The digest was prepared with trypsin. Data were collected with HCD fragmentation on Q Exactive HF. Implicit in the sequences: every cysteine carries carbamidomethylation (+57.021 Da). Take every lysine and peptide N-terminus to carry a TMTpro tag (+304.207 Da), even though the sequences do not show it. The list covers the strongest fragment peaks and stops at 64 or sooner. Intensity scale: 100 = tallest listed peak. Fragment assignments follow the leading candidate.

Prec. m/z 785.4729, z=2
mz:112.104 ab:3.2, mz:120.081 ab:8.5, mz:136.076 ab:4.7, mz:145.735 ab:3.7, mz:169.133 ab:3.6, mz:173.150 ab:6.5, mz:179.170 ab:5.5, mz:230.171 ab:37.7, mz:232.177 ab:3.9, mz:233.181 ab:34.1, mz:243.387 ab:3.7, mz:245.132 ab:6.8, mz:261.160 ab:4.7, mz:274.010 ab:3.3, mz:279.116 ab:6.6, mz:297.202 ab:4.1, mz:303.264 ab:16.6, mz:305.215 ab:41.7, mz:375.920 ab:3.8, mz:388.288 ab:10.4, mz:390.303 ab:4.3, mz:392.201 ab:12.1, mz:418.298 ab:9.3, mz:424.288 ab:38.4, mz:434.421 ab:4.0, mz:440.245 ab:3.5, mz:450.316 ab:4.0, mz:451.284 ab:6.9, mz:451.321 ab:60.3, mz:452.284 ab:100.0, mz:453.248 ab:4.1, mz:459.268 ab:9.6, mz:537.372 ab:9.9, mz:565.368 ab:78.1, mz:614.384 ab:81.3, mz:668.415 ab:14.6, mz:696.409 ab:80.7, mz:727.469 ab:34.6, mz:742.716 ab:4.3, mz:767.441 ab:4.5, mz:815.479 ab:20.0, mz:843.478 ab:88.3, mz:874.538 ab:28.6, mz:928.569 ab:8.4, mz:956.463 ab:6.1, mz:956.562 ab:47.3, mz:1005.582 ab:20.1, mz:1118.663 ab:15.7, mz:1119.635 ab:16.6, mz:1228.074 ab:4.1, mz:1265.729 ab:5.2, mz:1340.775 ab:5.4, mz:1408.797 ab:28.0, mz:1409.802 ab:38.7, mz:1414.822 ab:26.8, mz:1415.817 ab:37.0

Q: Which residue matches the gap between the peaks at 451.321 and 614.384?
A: The residue mass of tyrosine (Y) is 163.063, which matches the gap of 163.063.

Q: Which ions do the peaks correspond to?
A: y1+ 451.321 | y2+ 614.384 | y3+ 727.469 | y4+ 874.538 | y5+ 1005.582 | y6+ 1118.663 | b1+ 452.284 | b2+ 565.368 | b3+ 696.409 | b4+ 843.478 | b5+ 956.562 | b6+ 1119.635 | a1+ 424.288 | a2+ 537.372 | a3+ 668.415 | a4+ 815.479 | a5+ 928.569 | internal-LM 245.132 | internal-FI 261.160 | internal-MF 279.116 | internal-LMF 392.201 | imm(F) 120.081 | imm(Y) 136.076 | tag ion 305.215

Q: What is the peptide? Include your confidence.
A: FLMFIYK
Confidence: 99%

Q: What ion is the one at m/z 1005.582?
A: The signal at m/z 1005.582 corresponds to y5+, namely the last 5 residues (MFIYK), charge 1+.

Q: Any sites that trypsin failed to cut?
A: Missed sites: 0.